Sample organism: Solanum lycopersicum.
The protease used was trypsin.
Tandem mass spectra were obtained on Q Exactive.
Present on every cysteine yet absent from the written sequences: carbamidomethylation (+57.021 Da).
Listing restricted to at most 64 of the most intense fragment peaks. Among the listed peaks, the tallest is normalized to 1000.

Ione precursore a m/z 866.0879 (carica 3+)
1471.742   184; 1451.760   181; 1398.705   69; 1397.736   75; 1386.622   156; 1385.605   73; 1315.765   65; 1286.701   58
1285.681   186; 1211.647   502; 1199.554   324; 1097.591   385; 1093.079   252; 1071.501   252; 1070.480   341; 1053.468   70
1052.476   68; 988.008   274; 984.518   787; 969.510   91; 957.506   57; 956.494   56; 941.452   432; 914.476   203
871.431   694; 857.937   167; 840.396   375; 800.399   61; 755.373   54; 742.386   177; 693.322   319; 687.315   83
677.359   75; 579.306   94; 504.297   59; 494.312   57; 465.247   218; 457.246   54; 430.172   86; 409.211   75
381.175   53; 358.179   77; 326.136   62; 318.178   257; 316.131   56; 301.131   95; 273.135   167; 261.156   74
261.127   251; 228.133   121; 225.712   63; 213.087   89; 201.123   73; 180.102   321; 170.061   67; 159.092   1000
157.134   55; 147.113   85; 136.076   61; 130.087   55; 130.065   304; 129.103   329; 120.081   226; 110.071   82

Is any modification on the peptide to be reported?
Negative.

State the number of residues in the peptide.
22 residues long.

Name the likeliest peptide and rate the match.
IALSHGYEIINWEETFNNFGNK
Probability correct: 0.99
Other contenders: none

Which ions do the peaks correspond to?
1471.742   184 none; 1451.760   181 none; 1398.705   69 none; 1397.736   75 b12; 1386.622   156 none; 1385.605   73 y11; 1315.765   65 none; 1286.701   58 none
1285.681   186 none; 1211.647   502 b11; 1199.554   324 y10; 1097.591   385 b10; 1093.079   252 none; 1071.501   252 none; 1070.480   341 y9; 1053.468   70 y9-NH3
1052.476   68 y9-H2O; 988.008   274 none; 984.518   787 b9; 969.510   91 none; 957.506   57 none; 956.494   56 none; 941.452   432 y8; 914.476   203 none
871.431   694 b8; 857.937   167 none; 840.396   375 y7; 800.399   61 none; 755.373   54 b13-NH3++; 742.386   177 b7; 693.322   319 y6; 687.315   83 none
677.359   75 none; 579.306   94 none; 504.297   59 b5-H2O; 494.312   57 none; 465.247   218 y4; 457.246   54 none; 430.172   86 internal-NWE; 409.211   75 none
381.175   53 none; 358.179   77 none; 326.136   62 none; 318.178   257 y3; 316.131   56 internal-WE; 301.131   95 internal-NW; 273.135   167 internal-NW-CO; 261.156   74 y2
261.127   251 none; 228.133   121 internal-IN; 225.712   63 none; 213.087   89 none; 201.123   73 internal-LS; 180.102   321 none; 170.061   67 none; 159.092   1000 W immonium
157.134   55 a2; 147.113   85 y1; 136.076   61 Y immonium; 130.087   55 y1-NH3; 130.065   304 none; 129.103   329 y1-H2O; 120.081   226 F immonium; 110.071   82 H immonium

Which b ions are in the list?
b7, b8, b9, b10, b11 and b12.

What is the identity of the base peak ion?
You are looking at W immonium at m/z 159.092, which corresponds to the immonium ion of tryptophan.

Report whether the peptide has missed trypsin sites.
Zero.

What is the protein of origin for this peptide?
Beta-hexosaminidase (LOC101253853, A0A3Q7IRM3), residues 361 to 382.